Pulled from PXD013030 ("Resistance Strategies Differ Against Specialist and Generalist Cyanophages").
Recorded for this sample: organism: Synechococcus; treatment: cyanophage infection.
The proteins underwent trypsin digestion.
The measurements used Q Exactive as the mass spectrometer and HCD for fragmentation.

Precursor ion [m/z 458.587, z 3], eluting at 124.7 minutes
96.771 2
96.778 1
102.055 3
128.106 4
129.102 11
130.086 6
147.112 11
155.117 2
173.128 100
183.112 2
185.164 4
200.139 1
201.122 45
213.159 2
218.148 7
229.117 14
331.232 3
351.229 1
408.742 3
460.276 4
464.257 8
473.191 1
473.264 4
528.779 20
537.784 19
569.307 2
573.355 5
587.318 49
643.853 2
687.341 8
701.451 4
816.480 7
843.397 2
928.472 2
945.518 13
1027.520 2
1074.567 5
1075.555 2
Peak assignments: 102.055 (imm(E)) | 129.102 (y1-H2O) | 130.086 (y1-NH3) | 147.112 (y1) | 173.128 (a2) | 183.112 (b2-H2O) | 185.164 (int LV-CO) | 200.139 (y2-H2O) | 201.122 (b2) | 213.159 (int LV) | 218.148 (y2) | 229.117 (int VE) | 331.232 (y3) | 351.229 (y6 2+) | 408.742 (y7 2+) | 460.276 (y4) | 464.257 (y8-H2O 2+) | 473.264 (y8 2+) | 528.779 (y9-H2O 2+) | 537.784 (y9 2+) | 573.355 (y5) | 587.318 (y10 2+) | 701.451 (y6) | 816.480 (y7) | 945.518 (y8) | 1074.567 (y9)
Top hit: SLVEEDKLELAK
Assignment confidence: 99%
Modifications: none
Chemical formula: C60H104N14O22
Bonds covered: 10 of 11
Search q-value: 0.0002
Order not fixed by the main ion series: S1-L2